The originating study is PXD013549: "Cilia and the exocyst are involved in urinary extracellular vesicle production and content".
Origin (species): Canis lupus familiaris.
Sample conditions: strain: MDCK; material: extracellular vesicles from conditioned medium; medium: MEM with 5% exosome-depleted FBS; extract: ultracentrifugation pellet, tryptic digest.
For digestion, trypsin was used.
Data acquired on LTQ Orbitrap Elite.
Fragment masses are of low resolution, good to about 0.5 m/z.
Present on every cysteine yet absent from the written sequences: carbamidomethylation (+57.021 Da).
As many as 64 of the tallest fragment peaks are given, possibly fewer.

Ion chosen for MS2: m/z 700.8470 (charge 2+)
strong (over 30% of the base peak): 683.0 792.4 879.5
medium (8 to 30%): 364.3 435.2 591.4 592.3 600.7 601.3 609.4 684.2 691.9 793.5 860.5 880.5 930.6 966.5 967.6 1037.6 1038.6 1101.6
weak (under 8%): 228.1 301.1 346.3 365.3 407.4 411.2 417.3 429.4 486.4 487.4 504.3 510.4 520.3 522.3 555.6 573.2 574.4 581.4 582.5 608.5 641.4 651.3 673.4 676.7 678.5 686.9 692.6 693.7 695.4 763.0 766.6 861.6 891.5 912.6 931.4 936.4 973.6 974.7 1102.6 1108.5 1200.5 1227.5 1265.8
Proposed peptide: SLYASSPGGAYATR (almost certain)
PTMs: none | Chemical formula: C61H93N17O21 | Calculated mass: 1399.6732 Da | Explained intensity: 62% | Measured neutral mass: 1399.679 Da | Stretches of unproven order: S1-L2, G8-A10, Y11-R14
Assigned peaks:
510.4 → y4+
695.4 → y7+ +GGA
792.4 → y8+ +P
879.5 → y9+ +S
966.5 → y10+ +S
1037.6 → y11+ +A
1200.5 → y12+ +Y
600.7 → y12++
364.3 → b3+ +SLY
435.2 → b4+ +A
522.3 → b5+ +S
609.4 → b6+ +S
891.5 → b10+
346.3 → b3-H2O+
417.3 → b4-H2O+
504.3 → b5-H2O+
591.4 → b6-H2O+
407.4 → a4+
691.9 → parent-H2O++
365.3 → b3+ iso1
592.3 → b6-H2O+ iso1
793.5 → y8+ iso1
880.5 → y9+ iso1
967.6 → y10+ iso1
1038.6 → y11+ iso1